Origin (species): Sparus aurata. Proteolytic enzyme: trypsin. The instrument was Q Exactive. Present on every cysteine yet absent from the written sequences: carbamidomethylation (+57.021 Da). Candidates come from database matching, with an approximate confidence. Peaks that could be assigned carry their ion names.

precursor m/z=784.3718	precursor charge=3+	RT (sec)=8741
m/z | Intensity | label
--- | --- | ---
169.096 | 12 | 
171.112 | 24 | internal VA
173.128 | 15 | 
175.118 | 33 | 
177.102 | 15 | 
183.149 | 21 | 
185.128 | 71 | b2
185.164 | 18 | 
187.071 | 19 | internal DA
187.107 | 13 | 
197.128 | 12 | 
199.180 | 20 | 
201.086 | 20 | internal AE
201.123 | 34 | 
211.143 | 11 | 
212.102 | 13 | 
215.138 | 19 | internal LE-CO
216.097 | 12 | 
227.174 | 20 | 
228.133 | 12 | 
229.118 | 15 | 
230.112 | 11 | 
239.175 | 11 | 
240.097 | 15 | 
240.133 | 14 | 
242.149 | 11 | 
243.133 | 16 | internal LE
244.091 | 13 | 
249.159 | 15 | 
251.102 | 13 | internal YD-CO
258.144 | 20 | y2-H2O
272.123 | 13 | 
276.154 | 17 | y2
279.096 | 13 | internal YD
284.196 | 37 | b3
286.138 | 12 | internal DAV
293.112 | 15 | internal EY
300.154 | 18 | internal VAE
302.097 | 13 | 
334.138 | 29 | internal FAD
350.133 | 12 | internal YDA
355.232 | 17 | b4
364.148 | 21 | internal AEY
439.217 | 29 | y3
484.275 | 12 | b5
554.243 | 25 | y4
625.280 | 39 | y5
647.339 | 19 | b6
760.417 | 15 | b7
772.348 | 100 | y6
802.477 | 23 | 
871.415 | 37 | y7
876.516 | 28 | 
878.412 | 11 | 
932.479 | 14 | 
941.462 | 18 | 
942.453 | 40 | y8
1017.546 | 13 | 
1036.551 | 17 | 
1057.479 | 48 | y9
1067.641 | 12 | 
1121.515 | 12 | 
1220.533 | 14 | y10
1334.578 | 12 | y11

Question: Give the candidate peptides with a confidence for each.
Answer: ALVAEYLEQNYDAVFADYEK
Chance of being right: 99%
Not ruled out: none

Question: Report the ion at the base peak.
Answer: The m/z 772.348 peak is y6, meaning the last 6 residues (FADYEK), charge 1+.

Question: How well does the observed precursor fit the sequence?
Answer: Error -2.9 ppm vs. calculated m/z 784.3741.

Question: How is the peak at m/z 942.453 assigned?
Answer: The m/z 942.453 peak is y8, meaning the last 8 residues (AVFADYEK), charge 1+.